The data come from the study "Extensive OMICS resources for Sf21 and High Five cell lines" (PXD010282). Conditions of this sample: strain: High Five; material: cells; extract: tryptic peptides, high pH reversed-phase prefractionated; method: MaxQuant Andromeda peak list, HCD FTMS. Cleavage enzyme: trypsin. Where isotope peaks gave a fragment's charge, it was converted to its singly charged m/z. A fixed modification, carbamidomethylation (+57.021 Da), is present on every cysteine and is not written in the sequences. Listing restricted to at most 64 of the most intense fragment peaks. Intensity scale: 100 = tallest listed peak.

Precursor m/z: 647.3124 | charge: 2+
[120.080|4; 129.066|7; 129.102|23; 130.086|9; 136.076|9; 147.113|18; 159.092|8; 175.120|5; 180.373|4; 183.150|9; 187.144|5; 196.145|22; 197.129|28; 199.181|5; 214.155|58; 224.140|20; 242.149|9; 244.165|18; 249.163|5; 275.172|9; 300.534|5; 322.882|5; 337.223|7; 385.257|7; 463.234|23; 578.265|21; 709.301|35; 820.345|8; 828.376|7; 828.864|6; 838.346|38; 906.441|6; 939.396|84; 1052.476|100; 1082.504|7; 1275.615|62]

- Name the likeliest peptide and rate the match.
  QILTEMDGMGAK
Estimated confidence: confident

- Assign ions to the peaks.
  129.066 is internal-GA, 129.102 is y1-H2O, 130.086 is y1-NH3, 147.113 is y1, 214.155 is a2, 224.140 is b2-H2O, 242.149 is b2, 275.172 is y3, 337.223 is b3-H2O, 463.234 is y5, 578.265 is y6, 709.301 is y7, 838.346 is y8, 939.396 is y9, 1052.476 is y10